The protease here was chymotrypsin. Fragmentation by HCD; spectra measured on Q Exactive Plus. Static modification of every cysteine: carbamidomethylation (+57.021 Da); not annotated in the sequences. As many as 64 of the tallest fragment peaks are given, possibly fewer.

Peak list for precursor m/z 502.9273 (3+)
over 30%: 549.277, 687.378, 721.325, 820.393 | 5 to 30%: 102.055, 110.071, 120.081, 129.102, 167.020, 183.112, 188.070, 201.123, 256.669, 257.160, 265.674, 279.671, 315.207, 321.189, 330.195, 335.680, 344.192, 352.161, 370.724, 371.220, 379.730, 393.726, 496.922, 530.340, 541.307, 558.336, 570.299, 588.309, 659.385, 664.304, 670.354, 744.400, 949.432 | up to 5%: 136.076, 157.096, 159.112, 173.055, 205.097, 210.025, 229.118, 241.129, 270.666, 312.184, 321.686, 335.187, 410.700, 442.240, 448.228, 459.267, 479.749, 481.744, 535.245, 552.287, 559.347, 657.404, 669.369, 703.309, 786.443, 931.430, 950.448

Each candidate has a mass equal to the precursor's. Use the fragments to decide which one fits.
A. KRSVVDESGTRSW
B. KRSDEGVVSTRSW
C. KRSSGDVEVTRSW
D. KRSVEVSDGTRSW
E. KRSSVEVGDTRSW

Option E. Looking at matched b and y ions, we get 4 for A, 4 for B, 5 for C, 7 for D and 16 for E.

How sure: very strong, 99%
Peak assignments: {"205.097": "y1", "448.228": "y3", "549.277": "y4", "664.304": "y5", "721.325": "y6", "820.393": "y7", "410.700": "y7^2", "949.432": "y8", "459.267": "b4", "558.336": "b5", "279.671": "b5^2", "687.378": "b6", "344.192": "b6^2", "786.443": "b7", "393.726": "b7^2", "479.749": "b9^2", "703.309": "y6-18", "352.161": "y6-18^2", "931.430": "y8-18", "442.240": "b4-17", "541.307": "b5-17", "270.666": "b5-18^2", "669.369": "b6-18", "670.354": "b6-17", "335.187": "b6-18^2", "335.680": "b6-17^2", "530.340": "a5", "659.385": "a6", "496.922": "parent-18^3", "129.102": "internal VG-28", "157.096": "internal VG", "173.055": "internal GD", "201.123": "internal VE-28", "229.118": "internal VE", "102.055": "immonium E"}